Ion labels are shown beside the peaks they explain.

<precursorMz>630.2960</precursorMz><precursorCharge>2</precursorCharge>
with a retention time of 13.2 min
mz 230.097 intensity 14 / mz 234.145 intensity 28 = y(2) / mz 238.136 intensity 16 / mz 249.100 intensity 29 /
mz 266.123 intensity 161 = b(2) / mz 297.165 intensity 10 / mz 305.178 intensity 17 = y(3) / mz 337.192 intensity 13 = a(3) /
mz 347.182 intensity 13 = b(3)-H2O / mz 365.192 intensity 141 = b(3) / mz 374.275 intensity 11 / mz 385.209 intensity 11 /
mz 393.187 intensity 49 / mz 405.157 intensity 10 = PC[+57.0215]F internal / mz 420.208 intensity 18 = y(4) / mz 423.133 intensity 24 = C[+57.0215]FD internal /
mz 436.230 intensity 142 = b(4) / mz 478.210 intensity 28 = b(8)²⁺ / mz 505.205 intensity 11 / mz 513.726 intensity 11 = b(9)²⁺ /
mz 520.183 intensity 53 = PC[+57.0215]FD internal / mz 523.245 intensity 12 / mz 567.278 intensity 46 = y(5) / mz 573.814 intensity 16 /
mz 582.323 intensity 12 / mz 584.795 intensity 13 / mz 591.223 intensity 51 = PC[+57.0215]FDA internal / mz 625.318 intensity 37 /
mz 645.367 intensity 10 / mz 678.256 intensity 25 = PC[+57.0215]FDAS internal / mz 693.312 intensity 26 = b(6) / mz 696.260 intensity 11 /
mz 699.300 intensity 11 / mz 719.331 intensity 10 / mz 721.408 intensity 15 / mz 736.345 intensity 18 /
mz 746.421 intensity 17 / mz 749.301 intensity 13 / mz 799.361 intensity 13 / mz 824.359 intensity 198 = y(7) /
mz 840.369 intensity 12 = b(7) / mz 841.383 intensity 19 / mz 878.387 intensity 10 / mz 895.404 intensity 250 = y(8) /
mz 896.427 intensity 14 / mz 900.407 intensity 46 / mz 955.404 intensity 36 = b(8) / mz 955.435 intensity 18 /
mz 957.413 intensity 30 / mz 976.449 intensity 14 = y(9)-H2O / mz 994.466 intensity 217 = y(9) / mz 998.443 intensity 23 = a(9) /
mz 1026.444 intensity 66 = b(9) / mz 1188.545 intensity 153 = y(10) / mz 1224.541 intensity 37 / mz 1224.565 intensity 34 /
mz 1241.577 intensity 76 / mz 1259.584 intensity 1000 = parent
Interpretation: AH[+57.0215]VAPC[+57.0215]FDASK
Conf.: 0.85
Runners-up: [+57.0215]-AHVAPC[+57.0215]FDASK (confidence 0.05)
Modifications: carbamidomethylation on H2 and carbamidomethylation on C6 | Elemental formula: C54H82N16O17S | Monoisotopic mass: 1258.5765 Da | Explained intensity: 81% | Backbone bonds with an ion: 8 of 10 | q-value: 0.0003 | Source protein: Filamin-A (Flna, Q8BTM8) | Position in protein: 1152-1162 | Taxon: Mus musculus | Observed mass: 1258.577 Da

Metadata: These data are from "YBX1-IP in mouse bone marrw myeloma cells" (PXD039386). Derived from Mus musculus. Conditions of this sample: material: bone marrow myeloma cells; treatment: immunoprecipitation with anti-YBX1 antibody; extract: YBX1 immunoprecipitate, in-gel trypsin digest. The digest was prepared with trypsin. Acquired on Q Exactive HF with CID.